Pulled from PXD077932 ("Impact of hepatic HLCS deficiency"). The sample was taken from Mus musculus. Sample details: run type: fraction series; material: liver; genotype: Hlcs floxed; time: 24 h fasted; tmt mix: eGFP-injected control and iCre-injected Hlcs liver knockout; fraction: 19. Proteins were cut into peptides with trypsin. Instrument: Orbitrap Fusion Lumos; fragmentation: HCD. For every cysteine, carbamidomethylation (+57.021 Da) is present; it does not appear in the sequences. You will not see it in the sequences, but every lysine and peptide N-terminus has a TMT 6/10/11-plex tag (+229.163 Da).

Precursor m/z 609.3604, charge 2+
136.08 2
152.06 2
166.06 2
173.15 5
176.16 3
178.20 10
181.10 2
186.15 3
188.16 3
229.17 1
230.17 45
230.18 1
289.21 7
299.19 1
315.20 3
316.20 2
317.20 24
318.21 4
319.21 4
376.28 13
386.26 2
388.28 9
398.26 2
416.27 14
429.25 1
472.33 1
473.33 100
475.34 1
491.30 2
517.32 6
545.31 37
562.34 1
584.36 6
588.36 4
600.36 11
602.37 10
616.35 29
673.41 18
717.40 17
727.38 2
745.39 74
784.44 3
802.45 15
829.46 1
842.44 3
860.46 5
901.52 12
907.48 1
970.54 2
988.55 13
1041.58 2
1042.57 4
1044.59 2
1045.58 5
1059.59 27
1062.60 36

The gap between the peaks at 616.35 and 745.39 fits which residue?
Here the gap is 129.04, a match for glutamate (E) with its residue mass of 129.04.

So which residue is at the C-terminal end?
K, lysine.

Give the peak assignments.
230.17: whole tag
289.21: a1
317.20: b1
376.28: y1
388.28: a2
398.26: b2-H2O
416.27: b2
473.33: y2
517.32: a3
545.31: b3
584.36: y3-H2O
588.36: a4
600.36: precursor-H2O²⁺
602.37: y3
616.35: b4
673.41: y4
717.40: a5
727.38: b5-H2O
745.39: b5
784.44: y5-H2O
802.45: y5
842.44: b6
901.52: y6

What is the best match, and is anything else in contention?
SVEAEPK (99%)